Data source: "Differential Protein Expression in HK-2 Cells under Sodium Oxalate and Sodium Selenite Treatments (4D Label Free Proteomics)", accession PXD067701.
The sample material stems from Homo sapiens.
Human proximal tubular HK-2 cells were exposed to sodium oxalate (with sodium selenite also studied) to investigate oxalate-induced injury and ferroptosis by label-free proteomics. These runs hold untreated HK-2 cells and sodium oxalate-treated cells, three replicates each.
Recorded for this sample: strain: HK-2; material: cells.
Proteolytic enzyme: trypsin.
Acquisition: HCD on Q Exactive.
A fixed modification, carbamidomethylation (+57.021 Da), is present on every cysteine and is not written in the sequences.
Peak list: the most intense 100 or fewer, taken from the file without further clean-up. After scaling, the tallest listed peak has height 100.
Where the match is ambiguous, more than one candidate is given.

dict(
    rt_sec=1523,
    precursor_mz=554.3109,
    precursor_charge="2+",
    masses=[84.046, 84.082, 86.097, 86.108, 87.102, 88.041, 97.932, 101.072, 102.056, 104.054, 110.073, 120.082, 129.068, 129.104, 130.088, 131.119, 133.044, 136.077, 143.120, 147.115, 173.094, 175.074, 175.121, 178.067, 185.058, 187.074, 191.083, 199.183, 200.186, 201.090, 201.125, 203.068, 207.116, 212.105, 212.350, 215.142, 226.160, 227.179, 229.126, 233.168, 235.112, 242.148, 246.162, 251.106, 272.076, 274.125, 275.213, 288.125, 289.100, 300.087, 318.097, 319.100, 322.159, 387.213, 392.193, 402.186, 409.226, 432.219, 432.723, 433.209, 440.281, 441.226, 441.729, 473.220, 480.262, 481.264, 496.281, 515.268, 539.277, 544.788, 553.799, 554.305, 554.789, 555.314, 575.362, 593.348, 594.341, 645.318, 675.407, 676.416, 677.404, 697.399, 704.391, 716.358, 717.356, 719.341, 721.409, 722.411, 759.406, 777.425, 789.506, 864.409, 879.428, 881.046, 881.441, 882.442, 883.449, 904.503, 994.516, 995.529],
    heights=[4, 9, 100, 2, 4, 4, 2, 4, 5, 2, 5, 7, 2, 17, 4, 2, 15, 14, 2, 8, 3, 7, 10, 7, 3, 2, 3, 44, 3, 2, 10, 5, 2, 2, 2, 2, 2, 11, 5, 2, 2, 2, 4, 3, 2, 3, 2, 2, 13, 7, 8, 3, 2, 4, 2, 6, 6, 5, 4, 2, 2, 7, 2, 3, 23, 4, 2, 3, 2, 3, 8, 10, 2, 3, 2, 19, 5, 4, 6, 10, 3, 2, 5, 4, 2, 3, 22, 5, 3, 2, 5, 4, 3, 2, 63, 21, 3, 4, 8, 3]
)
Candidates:
1. IICQIAYAR: near certain, 99%
Modifications: only the fixed ones | Molecular formula: C49H82N14O13S | Error: +15.0 ppm | Bond coverage: 8 of 8 | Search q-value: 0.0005 | Protein match: Large ribosomal subunit protein uL18 (RPL5, P46777) | Termini: one end was not made by the enzyme | Order taken from the database: none
Peak annotations: {"84.046": "imm(Q-NH3)", "86.097": "imm(L/I)", "87.102": "imm(L/I) 13C", "101.072": "imm(Q)", "133.044": "imm(C(cam))", "136.077": "imm(Y)", "175.121": "y1", "199.183": "a2", "200.186": "a2 13C", "207.116": "int(AY-CO)", "227.179": "b2", "235.112": "int(AY)", "246.162": "y2", "274.125": "int(IC)", "289.100": "int(CQ)", "387.213": "b3", "392.193": "y3-NH3", "402.186": "int(ICQ)", "409.226": "y3", "441.226": "y7++", "441.729": "y7++ 13C", "473.220": "int(CQIA)", "480.262": "y4", "481.264": "y4 13C", "515.268": "b4", "593.348": "y5", "721.409": "y6", "722.411": "y6 13C", "864.409": "y7-NH3", "881.441": "y7", "882.442": "y7 13C", "883.449": "y7 13C2", "994.516": "y8"}